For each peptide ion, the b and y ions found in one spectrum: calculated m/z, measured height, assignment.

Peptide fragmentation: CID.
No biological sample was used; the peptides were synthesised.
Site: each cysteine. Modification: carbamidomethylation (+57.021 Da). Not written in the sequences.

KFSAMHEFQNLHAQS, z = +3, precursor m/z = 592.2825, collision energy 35
217.624 45 b4++
234.108 45 y2+
276.171 30 b2+
305.146 30 y3+
351.673 104 b6++
363.203 30 b3+
399.199 30 y7++
416.195 164 b7++
442.204 119 y4+
472.733 45 y8++
489.729 149 b8++
537.254 60 y9++
553.758 104 b9++
555.289 75 y5+
565.280 119 b5+
605.784 45 y10++
610.779 45 b10++
667.322 149 b11++
669.331 134 y6+
671.304 104 y11++
702.339 134 b6+
706.822 119 y12++
735.851 388 b12++
750.338 581 y13++
771.370 760 b13++
797.390 134 y7+
823.873 999 y14++
831.382 60 b7+
835.399 254 b14++
944.458 179 y8+
978.450 30 b8+
1073.501 60 y9+

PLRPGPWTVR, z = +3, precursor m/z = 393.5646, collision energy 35
175.119 30 y1+
184.126 20 b3++
211.144 20 b2+
261.163 30 b5++
274.187 40 y2+
309.690 70 b6++
329.687 60 y5++
367.245 50 b3+
375.235 200 y3+
402.729 60 b7++
406.724 40 y7++
453.253 50 b8++
484.775 270 y8++
521.319 100 b5+
541.317 999 y9++
561.314 90 y4+
658.367 10 y5+
812.441 20 y7+

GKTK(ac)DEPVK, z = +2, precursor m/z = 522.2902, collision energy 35
186.124 220 b2+
229.142 10 b4++
236.642 20 y4++
246.181 40 y2+
287.171 40 b3+
343.234 350 y3+
379.208 20 y6++
399.703 40 b7++
429.732 210 y7++
449.237 100 b8++
457.277 110 b4+
472.277 839 y4+
493.779 210 y8++
572.304 999 b5+
587.304 160 y5+
701.346 270 b6+
757.409 260 y6+
798.399 30 b7+
858.457 799 y7+
897.468 450 b8+